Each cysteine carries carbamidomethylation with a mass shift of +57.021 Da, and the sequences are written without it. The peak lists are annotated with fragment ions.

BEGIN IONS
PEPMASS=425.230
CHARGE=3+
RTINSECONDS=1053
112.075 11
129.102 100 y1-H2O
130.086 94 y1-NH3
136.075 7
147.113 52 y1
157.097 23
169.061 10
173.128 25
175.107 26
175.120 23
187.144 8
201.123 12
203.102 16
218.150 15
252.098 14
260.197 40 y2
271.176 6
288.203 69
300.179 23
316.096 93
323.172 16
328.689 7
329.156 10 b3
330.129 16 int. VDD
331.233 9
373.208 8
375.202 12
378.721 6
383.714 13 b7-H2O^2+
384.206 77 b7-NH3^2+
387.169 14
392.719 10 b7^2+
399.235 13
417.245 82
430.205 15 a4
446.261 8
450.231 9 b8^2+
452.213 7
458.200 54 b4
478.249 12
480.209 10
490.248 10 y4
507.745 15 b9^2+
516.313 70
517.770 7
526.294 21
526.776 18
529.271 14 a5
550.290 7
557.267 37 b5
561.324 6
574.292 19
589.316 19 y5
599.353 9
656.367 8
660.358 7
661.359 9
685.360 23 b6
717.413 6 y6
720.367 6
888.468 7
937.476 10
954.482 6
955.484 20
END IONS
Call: GRDEVKVDDLK
Match probability: 99%
Modifications: none
Formula: C53H92N16O20
Theoretical neutral mass: 1272.6674 Da
Intensity explained: 43%
Backbone bonds with an ion: 8 of 10
Neutral mass: 1272.668 Da
Order taken from the database: G1-D3

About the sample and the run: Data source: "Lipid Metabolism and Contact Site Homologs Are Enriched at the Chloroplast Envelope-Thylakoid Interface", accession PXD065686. The material is from Lathyrus oleraceus. Conditions of this sample: material: chloroplast membrane fraction; extract: sucrose gradient membrane fraction, in-gel tryptic digest. Protease used: trypsin. The mass spectrometer was Orbitrap Eclipse.